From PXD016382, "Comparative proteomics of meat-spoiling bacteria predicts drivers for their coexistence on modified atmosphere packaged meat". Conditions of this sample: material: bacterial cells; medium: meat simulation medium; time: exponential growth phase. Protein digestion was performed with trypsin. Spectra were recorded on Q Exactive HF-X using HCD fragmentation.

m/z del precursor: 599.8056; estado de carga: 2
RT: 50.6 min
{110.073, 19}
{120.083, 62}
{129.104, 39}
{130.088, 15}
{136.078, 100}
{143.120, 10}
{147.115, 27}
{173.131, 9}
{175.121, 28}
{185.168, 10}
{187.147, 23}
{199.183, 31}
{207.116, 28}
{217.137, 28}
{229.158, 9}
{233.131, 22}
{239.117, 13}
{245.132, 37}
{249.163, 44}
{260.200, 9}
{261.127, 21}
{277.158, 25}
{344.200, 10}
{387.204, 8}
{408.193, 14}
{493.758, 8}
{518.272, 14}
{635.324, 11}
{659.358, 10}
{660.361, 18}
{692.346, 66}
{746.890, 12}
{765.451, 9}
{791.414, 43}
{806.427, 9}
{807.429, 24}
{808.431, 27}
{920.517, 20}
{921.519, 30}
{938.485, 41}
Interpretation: YPFVGFTPDR
Conf.: firm, 99%
Modifications: none | Elemental formula: C58H79N13O15 | Bonds covered: 7 of 9 | Measured neutral mass: 1197.597 Da
Annotation: 120.08 (immonium F) | 136.08 (immonium Y) | 175.12 (y1) | 217.14 (PF-CO internal) | 233.13 (a2) | 245.13 (PF internal) | 261.13 (b2) | 344.20 (PFV internal) | 387.20 (y3) | 408.19 (b3) | 518.27 (y9^2) | 635.32 (y5) | 692.35 (y6) | 791.41 (y7) | 938.49 (y8)